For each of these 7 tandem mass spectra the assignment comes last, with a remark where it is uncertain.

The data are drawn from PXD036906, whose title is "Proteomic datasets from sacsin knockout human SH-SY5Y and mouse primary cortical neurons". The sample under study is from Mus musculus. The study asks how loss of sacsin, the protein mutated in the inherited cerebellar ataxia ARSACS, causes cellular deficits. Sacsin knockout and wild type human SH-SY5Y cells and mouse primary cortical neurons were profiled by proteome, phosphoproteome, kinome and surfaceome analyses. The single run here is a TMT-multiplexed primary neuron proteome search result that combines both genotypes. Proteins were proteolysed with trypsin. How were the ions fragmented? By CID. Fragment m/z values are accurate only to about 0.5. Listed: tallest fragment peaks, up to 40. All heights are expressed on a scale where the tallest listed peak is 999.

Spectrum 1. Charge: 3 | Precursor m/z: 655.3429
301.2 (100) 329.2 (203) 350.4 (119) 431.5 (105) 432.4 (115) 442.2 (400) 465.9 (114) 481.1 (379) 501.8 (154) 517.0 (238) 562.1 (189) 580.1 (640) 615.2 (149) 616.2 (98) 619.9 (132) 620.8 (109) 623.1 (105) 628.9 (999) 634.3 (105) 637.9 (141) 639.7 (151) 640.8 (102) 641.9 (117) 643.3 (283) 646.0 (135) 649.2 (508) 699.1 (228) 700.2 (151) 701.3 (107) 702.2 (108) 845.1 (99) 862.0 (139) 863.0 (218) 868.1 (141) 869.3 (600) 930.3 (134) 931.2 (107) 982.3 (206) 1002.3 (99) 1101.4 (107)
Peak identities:
y7++	481.1
y8++	517.0
y5	699.1
y4	562.1
b4	615.2
b7	930.3
b5	702.2
y6++	431.5
Proposed peptides:
1. (tmt)-SQGLSLDAVYHC(cam)LNR isolated at M+2 (99%)

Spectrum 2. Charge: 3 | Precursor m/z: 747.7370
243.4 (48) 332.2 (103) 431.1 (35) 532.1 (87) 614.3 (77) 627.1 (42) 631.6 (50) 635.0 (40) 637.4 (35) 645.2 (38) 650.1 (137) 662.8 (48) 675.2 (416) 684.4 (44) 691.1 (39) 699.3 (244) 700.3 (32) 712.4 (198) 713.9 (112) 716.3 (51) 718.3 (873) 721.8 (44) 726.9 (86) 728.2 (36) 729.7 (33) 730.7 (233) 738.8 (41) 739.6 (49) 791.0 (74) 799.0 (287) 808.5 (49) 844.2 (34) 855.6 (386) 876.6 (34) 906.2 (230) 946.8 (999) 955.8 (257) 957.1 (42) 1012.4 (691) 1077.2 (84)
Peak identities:
b15-H2O++	946.8
b16++	1012.4
b13++	855.6
b12++	799.0
b15++	955.8
b10++	699.3
b14++	906.2
b9++	650.1
y3	332.2
y5	532.1
y7	716.3
y6	645.2
b4-H2O	637.4
y4	431.1
y8	844.2
Proposed peptides:
1. (tmt)-IQSPQEWEAVQALTVLEA (90%)

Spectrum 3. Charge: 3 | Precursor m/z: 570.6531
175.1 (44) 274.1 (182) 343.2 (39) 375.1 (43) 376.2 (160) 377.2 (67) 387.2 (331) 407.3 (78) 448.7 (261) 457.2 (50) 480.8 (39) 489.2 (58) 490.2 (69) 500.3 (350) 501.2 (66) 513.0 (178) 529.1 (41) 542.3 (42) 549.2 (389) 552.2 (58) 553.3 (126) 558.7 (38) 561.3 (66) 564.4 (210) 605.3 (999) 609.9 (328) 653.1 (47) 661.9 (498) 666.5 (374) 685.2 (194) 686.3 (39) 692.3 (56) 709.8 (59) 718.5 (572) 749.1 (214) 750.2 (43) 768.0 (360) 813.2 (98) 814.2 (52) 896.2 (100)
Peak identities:
b9++	605.3
b11++	718.5
b10++	661.9
b12++	768.0
y4	500.3
y3	387.2
b6++	448.7
b5	749.1
p-H2O+++	564.4
y6	685.2
y2	274.1
b7++	513.0
y5-H2O	553.3
b6	896.2
y7	813.2
y7++	407.3
b4	692.3
y7 isotope	814.2
y1	175.1
b5 isotope	750.2
b3	529.1
y8++	480.8
y6 isotope	686.3
Proposed peptides:
1. (tmt)-LGEYGFQNAILVR isolated at M+1 (70%)
2. (tmt)-LGEYGFQ(deam)NAILVR (5%)
3. (tmt)-LGEYGFQ(deam)NALIVR (5%)
4. something unlisted (20%)

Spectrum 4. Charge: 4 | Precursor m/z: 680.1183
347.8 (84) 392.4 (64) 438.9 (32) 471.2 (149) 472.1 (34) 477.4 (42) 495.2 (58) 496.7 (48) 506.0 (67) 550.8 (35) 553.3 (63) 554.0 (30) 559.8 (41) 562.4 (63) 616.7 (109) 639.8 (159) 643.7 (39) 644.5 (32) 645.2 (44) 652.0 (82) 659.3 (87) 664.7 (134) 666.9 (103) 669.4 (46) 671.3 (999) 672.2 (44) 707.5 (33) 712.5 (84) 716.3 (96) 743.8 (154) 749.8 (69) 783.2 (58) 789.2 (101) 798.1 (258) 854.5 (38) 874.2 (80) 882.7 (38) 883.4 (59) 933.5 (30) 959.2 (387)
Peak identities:
y11++	798.1
b14++	743.8
b3	471.2
y8++ or y14-H2O+++	616.7
y11-H2O++ or y11-NH3++	789.2
y10++	716.3
b6	712.5
y9++	652.0
b11++	562.4
y6++	495.2
b7	783.2
y7++	559.8
b12++	643.7
y12++	854.5
b3 isotope	472.1
y14++	933.5
Proposed peptides:
1. (tmt)-AAVPSGAS(-h2o)TGIYEALELRDNDK(tmt) (65%)
2. (tmt)-AAVPSGAST(-h2o)GIYEALELRDNDK(tmt) (20%)
3. (tmt)-AAVPS(-h2o)GASTGIYEALELRDNDK(tmt) (5%)
Positional isomers that this scan does not fully resolve.

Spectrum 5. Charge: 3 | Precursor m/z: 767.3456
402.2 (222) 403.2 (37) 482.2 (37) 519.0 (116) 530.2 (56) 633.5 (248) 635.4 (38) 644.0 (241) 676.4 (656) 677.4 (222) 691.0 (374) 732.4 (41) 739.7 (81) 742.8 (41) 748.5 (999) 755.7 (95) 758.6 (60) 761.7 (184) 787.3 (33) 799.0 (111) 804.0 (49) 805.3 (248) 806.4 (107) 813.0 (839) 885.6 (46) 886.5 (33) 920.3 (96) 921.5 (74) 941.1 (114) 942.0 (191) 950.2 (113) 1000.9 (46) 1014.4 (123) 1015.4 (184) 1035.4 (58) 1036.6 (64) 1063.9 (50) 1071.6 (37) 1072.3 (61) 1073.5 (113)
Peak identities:
b13++	748.5
b14++	813.0
y6	676.4
b12++	691.0
b11++	633.5
y7	805.3
y6 isotope	677.4
b2	402.2
p-H2O+++	761.7
b18++	1015.4
y18-H2O++	941.1
y18++	950.2
y7 isotope	806.4
y8	920.3
b9	1036.6
y9	1035.4
b3	530.2
b14-H2O++	804.0
y4	482.2
Proposed peptides:
1. (tmt)-GDQPGASGDNDDDEPPPLPR with a sodium ion in place of a proton (+21.982 Da) (unlocalised) (40%)
2. something unlisted (60%)

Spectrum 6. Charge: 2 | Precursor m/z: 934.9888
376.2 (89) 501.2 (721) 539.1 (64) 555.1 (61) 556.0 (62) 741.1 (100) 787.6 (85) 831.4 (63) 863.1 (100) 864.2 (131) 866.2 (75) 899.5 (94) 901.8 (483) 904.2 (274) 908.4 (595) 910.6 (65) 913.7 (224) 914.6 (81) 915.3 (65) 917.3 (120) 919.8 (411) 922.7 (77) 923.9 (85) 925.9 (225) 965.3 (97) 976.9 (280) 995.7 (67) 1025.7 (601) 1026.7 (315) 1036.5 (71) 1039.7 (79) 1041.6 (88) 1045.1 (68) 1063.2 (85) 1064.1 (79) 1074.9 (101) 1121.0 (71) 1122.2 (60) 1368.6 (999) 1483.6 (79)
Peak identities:
y9	1368.6
b3	501.2
y5	904.2
p-H2O++	925.9
y4	741.1
b7	965.3
y1	376.2
y10	1483.6
b6	866.2
y2	539.1
Proposed peptides:
1. (tmt)-GVN(deam)SFMVYMAYK(tmt) (95%)

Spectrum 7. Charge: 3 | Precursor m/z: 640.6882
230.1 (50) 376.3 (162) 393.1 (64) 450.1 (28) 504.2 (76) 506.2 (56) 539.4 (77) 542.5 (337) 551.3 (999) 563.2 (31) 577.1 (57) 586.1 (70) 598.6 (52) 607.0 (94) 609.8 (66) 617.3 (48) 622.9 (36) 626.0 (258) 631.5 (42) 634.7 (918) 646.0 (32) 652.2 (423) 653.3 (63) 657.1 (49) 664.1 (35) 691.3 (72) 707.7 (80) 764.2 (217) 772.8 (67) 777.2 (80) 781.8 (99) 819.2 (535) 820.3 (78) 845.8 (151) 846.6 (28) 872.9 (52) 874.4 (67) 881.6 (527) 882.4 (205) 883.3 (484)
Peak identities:
y7++	551.3
b5	819.2
y3	652.2
b9-H2O++	626.0
y11++	764.2
y1	376.3
b3	607.0
y10++	707.7
b5 isotope	820.3
y2	539.4
b10++	691.3
b11++	772.8
b1	393.1
y3 isotope	653.3
b2	506.2
y9++	657.1
Proposed peptides:
1. (tmt)-YITPDQLADLYK(tmt) + a sodium ion in place of a proton (+21.982 Da) (site open) (90%)